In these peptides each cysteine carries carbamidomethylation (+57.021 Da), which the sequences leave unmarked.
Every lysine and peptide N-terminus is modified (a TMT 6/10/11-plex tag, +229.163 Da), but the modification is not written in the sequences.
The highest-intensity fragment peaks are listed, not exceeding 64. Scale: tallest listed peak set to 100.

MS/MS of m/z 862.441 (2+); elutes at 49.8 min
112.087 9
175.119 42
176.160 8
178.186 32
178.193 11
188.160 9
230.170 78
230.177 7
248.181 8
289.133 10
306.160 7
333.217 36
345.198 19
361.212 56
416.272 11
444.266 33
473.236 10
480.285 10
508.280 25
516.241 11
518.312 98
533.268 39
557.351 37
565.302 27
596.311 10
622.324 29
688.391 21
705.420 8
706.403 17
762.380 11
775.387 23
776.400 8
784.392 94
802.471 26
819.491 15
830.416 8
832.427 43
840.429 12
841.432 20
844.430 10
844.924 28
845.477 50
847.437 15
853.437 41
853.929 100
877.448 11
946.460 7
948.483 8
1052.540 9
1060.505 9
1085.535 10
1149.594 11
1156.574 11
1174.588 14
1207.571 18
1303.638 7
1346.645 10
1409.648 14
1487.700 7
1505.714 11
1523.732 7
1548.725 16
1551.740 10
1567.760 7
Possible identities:
- MFGGPGTASRPSSSR - 99%
Molecular formula: C69[13C]4H119N22[15N]O23S | Share of listed intensity explained: 44% | Bonds covered: 9 of 14 | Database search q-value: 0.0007 | Organism: Homo sapiens | Order not fixed by the main ion series: P5-G6, S9-R10, P11-S14
Explained peaks:
112.087 9 imm. R-17
175.119 42 y1
176.160 8 ?
178.186 32 ?
178.193 11 ?
188.160 9 ?
230.170 78 tag ion
230.177 7 ?
248.181 8 ?
289.133 10 ?
306.160 7 ?
333.217 36 a1
345.198 19 ?
361.212 56 b1
416.272 11 ?
444.266 33 ?
473.236 10 ?
480.285 10 a2
508.280 25 b2
516.241 11 y5-17
518.312 98 ?
533.268 39 y5
557.351 37 ?
565.302 27 b3
596.311 10 b10^2
622.324 29 b4
688.391 21 ?
705.420 8 ?
706.403 17 ?
762.380 11 ?
775.387 23 b14^2
776.400 8 b6
784.392 94 ?
802.471 26 ?
819.491 15 ?
830.416 8 y8-17
832.427 43 ?
840.429 12 ?
841.432 20 ?
844.430 10 ?
844.924 28 ?
845.477 50 ?
847.437 15 y8
853.437 41 precursor-18^2
853.929 100 precursor-17^2
877.448 11 b7
946.460 7 ?
948.483 8 b8
1052.540 9 ?
1060.505 9 ?
1085.535 10 y11-17
1149.594 11 ?
1156.574 11 ?
1174.588 14 b10-17
1207.571 18 ?
1303.638 7 ?
1346.645 10 y14-17
1409.648 14 ?
1487.700 7 ?
1505.714 11 ?
1523.732 7 ?
1548.725 16 ?
1551.740 10 ?
1567.760 7 ?

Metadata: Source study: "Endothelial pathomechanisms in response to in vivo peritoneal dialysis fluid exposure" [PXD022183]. Sample: Homo sapiens. Proteins were digested with trypsin. Which instrument and fragmentation? Q Exactive and HCD.